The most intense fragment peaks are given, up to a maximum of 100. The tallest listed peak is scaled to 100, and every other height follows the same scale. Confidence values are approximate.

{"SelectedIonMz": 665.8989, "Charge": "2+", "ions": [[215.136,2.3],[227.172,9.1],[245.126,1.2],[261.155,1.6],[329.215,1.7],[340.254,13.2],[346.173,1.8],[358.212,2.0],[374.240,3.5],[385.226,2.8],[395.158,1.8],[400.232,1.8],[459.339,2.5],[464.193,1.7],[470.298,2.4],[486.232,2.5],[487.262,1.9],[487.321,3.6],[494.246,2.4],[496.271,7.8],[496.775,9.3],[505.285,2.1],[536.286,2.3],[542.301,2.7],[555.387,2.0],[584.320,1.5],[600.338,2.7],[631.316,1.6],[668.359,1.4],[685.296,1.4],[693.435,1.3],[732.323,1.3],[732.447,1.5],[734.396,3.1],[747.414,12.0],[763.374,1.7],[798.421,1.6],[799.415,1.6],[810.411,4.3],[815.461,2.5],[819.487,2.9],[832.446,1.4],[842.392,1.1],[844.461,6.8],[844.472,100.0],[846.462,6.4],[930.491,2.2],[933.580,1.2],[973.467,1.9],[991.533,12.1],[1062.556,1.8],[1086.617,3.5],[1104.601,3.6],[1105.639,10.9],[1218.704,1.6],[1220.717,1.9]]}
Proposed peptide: LLLFPFLSPQR
Confidence in the match: 0.99
Calculated mass: 1329.7809 Da
Mass error: +1.8 ppm
Cleavages seen: 7 of 10
Protein: Prostacyclin synthase (PTGIS, Q16647)
Species: Homo sapiens
Neutral mass: 1329.783 Da
Residues the ladder does not order: P9-R11
Marked peaks:
- 227.172: b2
- 245.126: internal-FP
- 340.254: b3
- 358.212: internal-LFP
- 374.240: internal-LLF
- 400.232: y3
- 487.262: y4
- 487.321: b4
- 496.271: y8^2
- 496.775: y8^2+i
- 600.338: y5
- 747.414: y6
- 844.472: y7
- 991.533: y8
- 1086.617: y9-H2O
- 1104.601: y9

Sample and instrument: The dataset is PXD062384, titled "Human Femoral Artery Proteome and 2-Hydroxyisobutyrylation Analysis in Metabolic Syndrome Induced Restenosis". The sample was taken from Homo sapiens. Enzyme used for proteolysis: trypsin. Instrument used: timsTOF Pro. Charge deconvolution was applied to those fragments whose charge was readable.